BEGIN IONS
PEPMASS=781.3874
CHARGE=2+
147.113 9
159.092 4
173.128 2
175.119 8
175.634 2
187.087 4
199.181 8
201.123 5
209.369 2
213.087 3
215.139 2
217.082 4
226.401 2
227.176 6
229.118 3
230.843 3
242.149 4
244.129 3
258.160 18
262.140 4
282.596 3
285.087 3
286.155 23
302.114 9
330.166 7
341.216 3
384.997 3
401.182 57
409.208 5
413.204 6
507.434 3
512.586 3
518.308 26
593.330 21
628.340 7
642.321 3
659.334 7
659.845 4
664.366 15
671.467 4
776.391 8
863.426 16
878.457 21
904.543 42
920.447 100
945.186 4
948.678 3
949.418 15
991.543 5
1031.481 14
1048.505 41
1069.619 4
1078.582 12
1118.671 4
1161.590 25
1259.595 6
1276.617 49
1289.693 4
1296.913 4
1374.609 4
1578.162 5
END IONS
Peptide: VWDLQGSEEPVFR, probability 99%
Chemical formula: C71H104N18O22; Mass error: +1.9 ppm; Intensity explained: 61%; Bonds covered: 8 of 12; Protein match: WD repeat-containing protein 74 (Wdr74, Q8VCG3); Residues: 157-169; Species: Mus musculus; Neutral mass: 1560.760 Da; Order not shown by the fragments: V1-W2, P10-F12
Explained peaks:
- y1, 175.119
- y4, 518.308
- y6, 776.391
- y7, 863.426
- y8, 920.447
- y9, 1048.505
- y10, 1161.590
- y11, 1276.617
- b2, 286.155
- b3, 401.182
- b5, 642.321
- y9-17, 1031.481
- y11-17, 1259.595
- a2, 258.160
- DL-28 internal, 201.123
- SE internal, 217.082
- DL internal, 229.118
- LQ internal, 242.149
- WD internal, 302.114
- immonium W, 159.092

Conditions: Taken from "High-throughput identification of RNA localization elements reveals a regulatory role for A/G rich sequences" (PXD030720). Species of origin: Mus musculus. Protease for the digest: trypsin. Analysis was carried out on Q Exactive HF. The peak lists were processed by MaxQuant, which moves fragments of known charge to their 1+ m/z.